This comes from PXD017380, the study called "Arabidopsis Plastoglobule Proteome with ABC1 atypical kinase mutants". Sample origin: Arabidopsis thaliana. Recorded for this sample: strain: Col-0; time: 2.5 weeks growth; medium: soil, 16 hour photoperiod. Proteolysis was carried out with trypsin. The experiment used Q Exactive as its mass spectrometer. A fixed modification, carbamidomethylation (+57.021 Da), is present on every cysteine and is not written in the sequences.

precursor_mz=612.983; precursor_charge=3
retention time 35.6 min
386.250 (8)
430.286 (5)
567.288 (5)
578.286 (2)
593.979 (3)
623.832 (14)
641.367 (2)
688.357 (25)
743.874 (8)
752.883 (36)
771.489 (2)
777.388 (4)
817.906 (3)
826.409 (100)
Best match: GKFEELCSDLLDRVR - 99%
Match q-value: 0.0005
Precursor neutral mass: 1835.927 Da
Stretches of unproven order: C7-D9, L10-D12, R13-R15
Matched peaks:
  386.250 y6^2
  430.286 y3
  567.288 y9^2
  593.979 y14^3
  623.832 y10^2
  641.367 y5-17
  688.357 y11^2
  743.874 y12-18^2
  752.883 y12^2
  771.489 y6
  817.906 y13-17^2
  826.409 y13^2